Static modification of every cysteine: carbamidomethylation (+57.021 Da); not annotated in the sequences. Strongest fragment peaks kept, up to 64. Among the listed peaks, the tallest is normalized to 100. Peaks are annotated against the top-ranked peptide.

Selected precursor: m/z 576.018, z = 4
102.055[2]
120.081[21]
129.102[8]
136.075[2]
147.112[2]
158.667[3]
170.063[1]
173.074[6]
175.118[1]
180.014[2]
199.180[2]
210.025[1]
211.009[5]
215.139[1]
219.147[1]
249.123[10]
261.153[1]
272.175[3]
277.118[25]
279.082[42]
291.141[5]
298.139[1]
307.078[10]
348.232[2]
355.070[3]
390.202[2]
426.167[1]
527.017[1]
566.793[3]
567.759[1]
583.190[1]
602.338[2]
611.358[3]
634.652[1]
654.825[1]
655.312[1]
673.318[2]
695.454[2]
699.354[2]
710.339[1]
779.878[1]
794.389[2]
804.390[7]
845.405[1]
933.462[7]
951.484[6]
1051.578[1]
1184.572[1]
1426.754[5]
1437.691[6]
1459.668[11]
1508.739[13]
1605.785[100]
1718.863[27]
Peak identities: 102.055 E immonium, 129.102 y(1)-H2O, 136.075 Y immonium, 147.112 y(1), 710.339 b(13)-H2O++, 794.389 b(7), 1437.691 b(13), 1605.785 b(15)
Ranked matches:
1) TYSVVPM[Oxidation]TSSDPRAPPCEYK | 60%

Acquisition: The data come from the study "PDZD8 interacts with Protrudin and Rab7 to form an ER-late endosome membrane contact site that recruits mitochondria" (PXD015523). Sample organism: Homo sapiens. The study identifies interaction partners of the ER protein PDZD8 and of Protrudin (ZFYVE27) to characterise an ER–late endosome membrane contact site. Endogenous proteins were immunoprecipitated from crosslinked HCT116 cells with anti-PDZD8 or anti-Protrudin antibodies, or without antibody as control, in three biological replicates each, and analysed by label-free mass spectrometry. Sample conditions: strain: HCT116; material: cells; treatment: DSP crosslinking; extract: immunoprecipitation, on-bead tryptic digest. Protease: trypsin. The measurements were made on Q Exactive Plus. Processing: isotope clusters collapsed and converted to charge 1; other peaks left as measured.